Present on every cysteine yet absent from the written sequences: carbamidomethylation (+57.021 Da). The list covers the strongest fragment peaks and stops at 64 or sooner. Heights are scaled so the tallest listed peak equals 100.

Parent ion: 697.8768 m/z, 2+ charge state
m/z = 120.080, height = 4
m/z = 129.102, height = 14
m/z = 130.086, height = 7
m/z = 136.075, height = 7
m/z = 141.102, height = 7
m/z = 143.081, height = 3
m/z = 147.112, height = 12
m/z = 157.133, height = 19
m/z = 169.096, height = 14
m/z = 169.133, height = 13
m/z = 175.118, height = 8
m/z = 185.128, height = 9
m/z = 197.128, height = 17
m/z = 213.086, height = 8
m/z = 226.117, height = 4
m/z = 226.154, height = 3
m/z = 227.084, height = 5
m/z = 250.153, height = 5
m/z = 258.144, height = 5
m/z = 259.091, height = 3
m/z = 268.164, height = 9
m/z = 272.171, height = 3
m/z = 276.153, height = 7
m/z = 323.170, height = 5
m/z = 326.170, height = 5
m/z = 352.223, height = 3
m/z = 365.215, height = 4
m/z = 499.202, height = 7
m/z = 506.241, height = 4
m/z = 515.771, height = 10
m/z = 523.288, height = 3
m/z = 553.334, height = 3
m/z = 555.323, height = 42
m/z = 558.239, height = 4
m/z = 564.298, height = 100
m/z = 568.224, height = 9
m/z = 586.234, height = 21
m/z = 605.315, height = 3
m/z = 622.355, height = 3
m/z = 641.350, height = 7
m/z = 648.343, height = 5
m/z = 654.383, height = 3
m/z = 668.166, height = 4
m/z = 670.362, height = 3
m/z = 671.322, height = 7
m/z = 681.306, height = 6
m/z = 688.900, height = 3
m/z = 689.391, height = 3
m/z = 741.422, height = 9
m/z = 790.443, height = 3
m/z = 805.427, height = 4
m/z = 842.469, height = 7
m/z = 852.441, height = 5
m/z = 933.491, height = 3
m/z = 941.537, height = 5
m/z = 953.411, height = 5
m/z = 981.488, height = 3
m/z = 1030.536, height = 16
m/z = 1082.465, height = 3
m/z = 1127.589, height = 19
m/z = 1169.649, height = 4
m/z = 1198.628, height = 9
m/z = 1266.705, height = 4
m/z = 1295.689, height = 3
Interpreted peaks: {"129.102": "y1-H2O", "130.086": "y1-NH3", "141.102": "internal PA-CO", "147.112": "y1", "169.096": "internal PA", "169.133": "a2", "197.128": "b2", "226.117": "internal PQ", "250.153": "b3-H2O", "258.144": "y2-H2O", "259.091": "internal EE", "268.164": "b3", "276.153": "y2", "323.170": "internal PPQ", "365.215": "b4", "506.241": "y4", "515.771": "y9²⁺", "523.288": "internal PPQTV", "564.298": "y10²⁺", "605.315": "y5", "622.355": "internal PPQTVV", "648.343": "y12²⁺", "790.443": "b8", "805.427": "y7", "933.491": "y8", "1030.536": "y9", "1127.589": "y10", "1198.628": "y11", "1295.689": "y12"}
Possible peptides: {"VPAPPQTVVTEEK": 0.99}
Mods: none
Calculated monoisotopic mass: 1393.7453 Da
Intensity explained: 56%
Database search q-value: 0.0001
Organism: Mus musculus
Stretches of unproven order: T7-V8, T10-E11
Probable co-eluting peptide: KPDIVTPNGLNVK/2 at m/z 697.90, with b2 226.154, b5 553.334, b6 654.383, y7 741.422, y8 842.469, y9 941.537, y11 1169.649, y12 1266.705

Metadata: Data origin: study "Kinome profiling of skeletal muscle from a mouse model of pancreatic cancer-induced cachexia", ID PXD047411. The origin of the sample is Mus musculus. Sample details: strain: C57BL/6J; material: quadriceps muscle; extract: multiplexed kinase inhibitor bead enrichment. Protease for the digest: trypsin. The fragmentation method was HCD, and the measurements were made on Q Exactive HF.